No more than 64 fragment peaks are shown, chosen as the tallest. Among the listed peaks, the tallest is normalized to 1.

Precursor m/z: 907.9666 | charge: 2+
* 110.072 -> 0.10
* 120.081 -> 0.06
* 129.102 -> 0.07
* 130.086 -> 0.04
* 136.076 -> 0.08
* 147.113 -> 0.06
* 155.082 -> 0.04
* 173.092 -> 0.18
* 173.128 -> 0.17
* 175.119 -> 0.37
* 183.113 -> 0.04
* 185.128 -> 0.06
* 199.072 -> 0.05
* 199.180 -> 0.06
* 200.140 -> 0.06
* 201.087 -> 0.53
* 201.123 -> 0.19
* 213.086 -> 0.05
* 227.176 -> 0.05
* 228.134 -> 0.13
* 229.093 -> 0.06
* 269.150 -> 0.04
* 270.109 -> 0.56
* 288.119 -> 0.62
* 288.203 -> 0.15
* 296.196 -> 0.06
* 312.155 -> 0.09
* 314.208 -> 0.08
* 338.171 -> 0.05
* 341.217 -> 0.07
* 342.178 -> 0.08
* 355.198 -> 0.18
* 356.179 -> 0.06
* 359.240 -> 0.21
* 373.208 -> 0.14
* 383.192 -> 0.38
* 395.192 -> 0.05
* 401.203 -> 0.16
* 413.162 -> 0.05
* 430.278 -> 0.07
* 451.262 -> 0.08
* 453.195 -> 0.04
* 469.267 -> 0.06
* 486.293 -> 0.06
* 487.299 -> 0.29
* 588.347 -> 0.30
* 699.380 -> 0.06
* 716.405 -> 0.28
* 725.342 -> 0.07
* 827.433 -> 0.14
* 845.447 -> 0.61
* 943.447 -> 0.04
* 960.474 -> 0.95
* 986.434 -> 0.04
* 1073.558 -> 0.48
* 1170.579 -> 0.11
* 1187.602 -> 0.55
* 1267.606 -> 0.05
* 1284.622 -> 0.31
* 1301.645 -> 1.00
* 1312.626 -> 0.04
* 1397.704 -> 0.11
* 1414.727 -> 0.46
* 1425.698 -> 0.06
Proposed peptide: AESLLNNLDEQTGAALR 0.99
Chemical formula: C75H127N23O29
Calculated mass: 1813.9170 Da
Precursor error: +0.9 ppm
Matched intensity: 87%
Backbone bonds with an ion: 15 of 16
Neutral mass: 1813.919 Da
Order not fixed by the main ion series: A1-E2
Fragment matches:
| m/z | ion |
|---|---|
| 173.092 | a2 |
| 173.128 | int(SL-28) |
| 175.119 | y1 |
| 183.113 | int(SL-18) |
| 185.128 | int(AL) |
| 199.180 | int(LL-28) |
| 200.140 | int(LN-28) |
| 201.087 | b2 |
| 201.123 | int(SL) |
| 227.176 | int(LL) |
| 228.134 | int(LN) |
| 229.093 | int(NN) |
| 270.109 | b3-18 |
| 288.119 | b3 |
| 288.203 | y2 |
| 296.196 | int(SLL-18) |
| 314.208 | int(SLL) |
| 341.217 | int(LLN) |
| 342.178 | int(LNN) |
| 359.240 | y3 |
| 373.208 | a4 |
| 383.192 | b4-18 |
| 401.203 | b4 |
| 430.278 | y4 |
| 487.299 | y5 |
| 588.347 | y6 |
| 699.380 | y7-17 |
| 716.405 | y7 |
| 725.342 | b7-17 |
| 827.433 | y8-18 |
| 845.447 | y8 |
| 943.447 | y9-17 |
| 960.474 | y9 |
| 1073.558 | y10 |
| 1170.579 | y11-17 |
| 1187.602 | y11 |
| 1284.622 | y12-17 |
| 1301.645 | y12 |
| 1397.704 | y13-17 |
| 1414.727 | y13 |

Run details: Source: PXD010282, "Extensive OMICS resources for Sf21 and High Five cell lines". The study covers Spodoptera frugiperda and Trichoplusia ni. Experimental condition: strain: Sf21; material: cells; extract: tryptic peptides, high pH reversed-phase prefractionated; method: MaxQuant Andromeda peak list, HCD FTMS. The proteins had been digested by trypsin. Charge deconvolution was applied to those fragments whose charge was readable.